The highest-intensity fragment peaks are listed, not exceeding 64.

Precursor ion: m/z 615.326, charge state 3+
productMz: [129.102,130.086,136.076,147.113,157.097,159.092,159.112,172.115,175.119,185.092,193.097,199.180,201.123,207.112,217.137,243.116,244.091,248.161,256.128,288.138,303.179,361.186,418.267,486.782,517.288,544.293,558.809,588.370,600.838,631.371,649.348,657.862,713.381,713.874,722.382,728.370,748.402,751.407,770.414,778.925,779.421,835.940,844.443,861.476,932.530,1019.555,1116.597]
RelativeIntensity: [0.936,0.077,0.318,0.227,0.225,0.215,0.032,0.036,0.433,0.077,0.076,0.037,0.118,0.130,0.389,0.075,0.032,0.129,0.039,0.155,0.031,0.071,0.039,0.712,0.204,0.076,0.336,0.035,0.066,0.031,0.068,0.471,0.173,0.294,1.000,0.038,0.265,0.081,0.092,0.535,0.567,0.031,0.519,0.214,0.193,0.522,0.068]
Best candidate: GVMIENIDKVLDRGER
How sure: confident, 99%
Other candidates: n/a
Mods: none | Formula: C77H134N24O26S | Calculated mass: 1842.9622 Da | Bonds covered: 10 of 15 | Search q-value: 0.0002 | Protein: Vesicle-associated membrane protein 711 (VAMP711, O49377) | Location: 139-154 | Observed mass: 1842.956 Da | Order taken from the database: G1-V2, K9-D12, G14-E15
Peak annotations:
a2	129.102
b2	157.097
y1	175.119
EN internal	244.091
b3	288.138
y3	361.186
y8++	486.782
y4	517.288
y9++	544.293
y10++	600.838
y11-NH3++	649.348
y11++	657.862
y12-H2O++	713.381
y12-NH3++	713.874
y12++	722.382
y6-NH3	728.370
y13-NH3++	770.414
y13++	778.925
y13++ 13C	779.421
y14++	844.443

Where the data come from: Species sampled: Arabidopsis thaliana. The sample: strain: Col-0; material: roots; treatment: naphthyl acetic acid; dose: 5 µM; time: 3 days after treatment (17 days growth); medium: 0.3x Murashige and Skoog, 1% sucrose, liquid; extract: anti-GFP co-immunoprecipitation of crosslinked microsomes. Peptides were generated by digestion with trypsin. Spectra were acquired on Q Exactive.